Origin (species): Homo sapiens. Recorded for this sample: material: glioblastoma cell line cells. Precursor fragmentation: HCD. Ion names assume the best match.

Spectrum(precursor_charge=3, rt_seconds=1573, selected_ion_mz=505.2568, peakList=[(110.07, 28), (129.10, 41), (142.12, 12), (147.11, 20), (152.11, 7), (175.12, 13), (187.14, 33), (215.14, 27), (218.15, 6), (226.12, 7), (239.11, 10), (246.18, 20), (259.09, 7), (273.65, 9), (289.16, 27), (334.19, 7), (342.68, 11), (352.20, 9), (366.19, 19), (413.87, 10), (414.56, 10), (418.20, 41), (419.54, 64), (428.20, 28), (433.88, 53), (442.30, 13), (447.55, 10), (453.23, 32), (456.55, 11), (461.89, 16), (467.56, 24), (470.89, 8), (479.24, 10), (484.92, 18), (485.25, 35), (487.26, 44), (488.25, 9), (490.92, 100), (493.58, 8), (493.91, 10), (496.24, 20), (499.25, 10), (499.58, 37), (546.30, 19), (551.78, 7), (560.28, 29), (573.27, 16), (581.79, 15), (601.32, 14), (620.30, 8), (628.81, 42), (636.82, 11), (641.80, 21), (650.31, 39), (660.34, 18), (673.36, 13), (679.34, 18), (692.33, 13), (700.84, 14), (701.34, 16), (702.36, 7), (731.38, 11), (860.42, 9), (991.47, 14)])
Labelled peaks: y1 +R = 175.12, y2 +N = 289.16, y3 +E = 418.20, y4 +K = 546.30, y4^2+ = 273.65, y5 +N = 660.34, y6 +A = 731.38, y6^2+ = 366.19, y7 +E = 860.42, y8 +M = 991.47, y8^2+ = 496.24, y9^2+ +K = 560.28, y10^2+ +H = 628.81, y10^3+ = 419.54, y11^2+ +T = 679.34, y11^3+ = 453.23, y10-17^2+ = 620.30, a1 = 129.10, precursor-18^3+ = 499.25, precursor-17^3+ = 499.58, imm(H) = 110.07
Call: (carb)-LTHKMEANKENR
Confidence: 70%
Other possibilities: LTHK(carb)MEANKENR - 30%
The fragments leave the site open.
From protein: Stathmin (STMN1, P16949)
Location: 101-112